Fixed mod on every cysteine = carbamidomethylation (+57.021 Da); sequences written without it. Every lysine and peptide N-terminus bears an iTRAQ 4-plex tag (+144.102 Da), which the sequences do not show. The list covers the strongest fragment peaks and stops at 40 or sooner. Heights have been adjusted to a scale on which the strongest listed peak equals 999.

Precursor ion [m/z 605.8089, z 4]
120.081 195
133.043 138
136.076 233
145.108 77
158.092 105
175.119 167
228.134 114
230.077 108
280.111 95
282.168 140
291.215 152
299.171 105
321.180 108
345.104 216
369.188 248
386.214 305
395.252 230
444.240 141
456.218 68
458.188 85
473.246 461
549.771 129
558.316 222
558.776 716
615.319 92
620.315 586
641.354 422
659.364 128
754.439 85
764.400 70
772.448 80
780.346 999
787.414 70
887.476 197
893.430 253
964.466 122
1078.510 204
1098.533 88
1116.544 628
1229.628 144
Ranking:
1) HLYTLDGGDIINALCFSPNR (prob. 99%)
Theoretical neutral mass: 2419.2076 Da
Matched intensity: 95%
Bond coverage: 16 of 19
Species: Mus musculus
Measured neutral mass: 2419.206 Da
Residues whose order the peaks leave open: G7-D9, P18-N19
Assigned peaks: 120.081 -> immonium F, 133.043 -> immonium C(cam), 136.076 -> immonium Y, 145.108 -> intact tag, 158.092 -> y1-NH3, 175.119 -> y1, 228.134 -> IN internal, 230.077 -> DGG internal, 282.168 -> b1, 299.171 -> INA internal, 321.180 -> b4-H2O^2, 345.104 -> DGGD internal, 369.188 -> y3-NH3, 386.214 -> y3, 395.252 -> b2, 444.240 -> b6^2, 456.218 -> y4-NH3, 473.246 -> y4, 549.771 -> b9-H2O^2, 558.316 -> b3, 558.776 -> b9^2, 615.319 -> b10^2, 620.315 -> y5, 641.354 -> b4-H2O, 659.364 -> b4, 754.439 -> b5-H2O, 764.400 -> b13^2, 772.448 -> b5, 780.346 -> y6, 887.476 -> b6, 893.430 -> y7, 964.466 -> y8, 1078.510 -> y9, 1098.533 -> b9-H2O, 1116.544 -> b9, 1229.628 -> b10

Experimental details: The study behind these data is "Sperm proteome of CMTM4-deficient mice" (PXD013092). Taxonomy: Mus musculus. Conditions of this sample: material: sperm; itraq mix: Cmtm4 knockout and wild type. The proteins were cleaved with trypsin. The mass spectrometer used for acquisition was Q Exactive.